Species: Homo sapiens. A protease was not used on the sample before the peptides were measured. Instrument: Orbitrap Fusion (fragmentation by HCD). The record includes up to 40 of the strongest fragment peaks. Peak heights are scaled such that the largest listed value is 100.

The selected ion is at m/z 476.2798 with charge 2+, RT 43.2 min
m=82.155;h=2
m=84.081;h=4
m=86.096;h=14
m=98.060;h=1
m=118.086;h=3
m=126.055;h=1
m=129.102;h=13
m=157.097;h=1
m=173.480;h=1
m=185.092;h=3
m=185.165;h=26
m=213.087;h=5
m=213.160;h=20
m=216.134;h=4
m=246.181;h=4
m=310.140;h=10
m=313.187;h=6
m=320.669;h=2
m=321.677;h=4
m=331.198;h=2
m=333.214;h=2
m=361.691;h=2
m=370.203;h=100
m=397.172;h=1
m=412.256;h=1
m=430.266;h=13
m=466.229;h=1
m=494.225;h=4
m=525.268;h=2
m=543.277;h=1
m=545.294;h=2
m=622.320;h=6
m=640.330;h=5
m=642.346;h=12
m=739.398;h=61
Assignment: VLPPDPSKV [99%]
Calculated mass: 950.5437 Da; Precursor error: +1.4 ppm; Backbone bonds with an ion: 7 of 8; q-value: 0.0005; Species: Homo sapiens; Residues whose order the peaks leave open: V1-L2
Interpreted peaks: 370.203 = y7²⁺, 739.398 = y7, 185.165 = a2, 213.160 = b2, 86.096 = immonium L/I, 430.266 = y4, 642.346 = y6, 310.140 = internal PPD, 622.320 = internal PPDPSK, 313.187 = internal PSK, 213.087 = internal PD, 494.225 = internal PPDPS, 84.081 = immonium K-NH3, 321.677 = y6²⁺, 216.134 = internal SK, 246.181 = y2, 185.092 = internal PS, 118.086 = y1, 333.214 = y3, 361.691 = y7-NH3²⁺, 545.294 = y5, 525.268 = internal PDPSK, 412.256 = y4-H2O, 157.097 = internal PS-CO, 397.172 = internal PDPS